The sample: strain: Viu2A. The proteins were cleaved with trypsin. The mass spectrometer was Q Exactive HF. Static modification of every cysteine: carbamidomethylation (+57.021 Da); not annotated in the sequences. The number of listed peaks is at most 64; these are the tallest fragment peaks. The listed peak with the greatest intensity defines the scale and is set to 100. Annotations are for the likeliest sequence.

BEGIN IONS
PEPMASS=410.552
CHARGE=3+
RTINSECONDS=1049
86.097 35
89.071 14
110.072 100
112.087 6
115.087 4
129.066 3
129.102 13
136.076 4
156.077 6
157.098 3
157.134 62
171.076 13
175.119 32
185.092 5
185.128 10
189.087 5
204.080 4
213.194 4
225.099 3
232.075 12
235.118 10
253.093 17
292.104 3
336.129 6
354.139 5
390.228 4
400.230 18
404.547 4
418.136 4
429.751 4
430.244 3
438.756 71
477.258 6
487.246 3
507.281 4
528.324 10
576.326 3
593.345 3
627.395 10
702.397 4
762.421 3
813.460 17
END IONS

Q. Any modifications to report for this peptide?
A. Negative.

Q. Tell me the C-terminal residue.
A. Residue: arginine (R).

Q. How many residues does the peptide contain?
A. Peptide length = 10 residues.

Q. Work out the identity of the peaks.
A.
  175.119 y1
  593.345 y4
  390.228 y6^2
  438.756 y7^2
  507.281 y8^2
  354.139 b3
  477.258 y3-NH3
  576.326 y4-NH3
  762.421 y6-NH3
  429.751 y7-H2O^2
  430.244 y7-NH3^2
  336.129 b3-H2O
  189.087 a2
  404.547 p-H2O^3
  157.098 int. PS-CO
  185.092 int. PS
  225.099 int. DH-CO
  235.118 int. HP
  253.093 int. DH
  110.072 immonium H
  112.087 immonium R-NH3
  136.076 immonium Y

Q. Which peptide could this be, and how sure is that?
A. TDHPSVVYRR (firm, 99%)